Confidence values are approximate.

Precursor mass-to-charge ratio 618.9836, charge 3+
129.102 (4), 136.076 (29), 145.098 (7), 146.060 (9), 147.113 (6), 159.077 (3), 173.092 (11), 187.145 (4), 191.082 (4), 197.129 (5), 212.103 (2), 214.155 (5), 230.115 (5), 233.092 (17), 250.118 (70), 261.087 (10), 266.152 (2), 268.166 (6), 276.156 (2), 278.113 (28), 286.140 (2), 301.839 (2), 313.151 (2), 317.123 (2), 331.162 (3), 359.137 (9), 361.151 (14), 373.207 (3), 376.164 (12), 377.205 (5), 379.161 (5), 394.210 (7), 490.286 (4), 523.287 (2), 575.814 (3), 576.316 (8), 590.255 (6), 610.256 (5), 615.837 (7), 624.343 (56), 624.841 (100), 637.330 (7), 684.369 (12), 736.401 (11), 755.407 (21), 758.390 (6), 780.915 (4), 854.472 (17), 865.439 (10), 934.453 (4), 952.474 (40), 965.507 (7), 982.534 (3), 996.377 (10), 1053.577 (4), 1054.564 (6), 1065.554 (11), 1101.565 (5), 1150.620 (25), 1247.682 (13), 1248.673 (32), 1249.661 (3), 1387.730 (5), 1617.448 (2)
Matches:
- NYTAGTPPAQVAGHLTEK 0.99
Cleavages seen: 13 of 17
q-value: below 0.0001
Protein: SHSP domain-containing protein (SMACR_04230, A0A8S8ZTD5)
Protein's organism: Sordaria macrospora
Annotated peaks:
  147.113 y1
  276.156 y2
  377.205 y3
  490.286 y4
  684.369 y6
  755.407 y7
  854.472 y8
  982.534 y9
  1053.577 y10
  1150.620 y11
  575.814 y11^2+
  1247.682 y12
  624.343 y12^2+
  278.113 b2
  379.161 b3
  129.102 y1-H2O
  965.507 y9-NH3
  615.837 y12-NH3^2+
  1387.730 y14-H2O
  780.915 y16-NH3^2+
  261.087 b2-NH3
  361.151 b3-H2O
  590.255 b6-H2O
  250.118 a2
  159.077 int(GT)
  212.103 int(TAG-H2O)
  230.115 int(TAG)
  266.152 int(PPA)
  331.162 int(TAGT)
  394.210 int(PPAQ)
  136.076 imm. Y
Likely interfering peptide: ATISEVNTQFK (2+, m/z 619.32): b2 173.092, b4 373.207, y4 523.287, y5 637.330, y6 736.401, y7 865.439, y8 952.474, y9 1065.554

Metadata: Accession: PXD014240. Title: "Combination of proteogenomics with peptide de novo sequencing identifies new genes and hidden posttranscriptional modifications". Sample from Sordaria macrospora. Sample conditions: strain: R19027 (wild type); genotype: wild type; genome: PRJNA391581; material: mycelium; time: 7 days; medium: BMM liquid medium; method: trypsin digestion, pH 8. Cleaved with trypsin.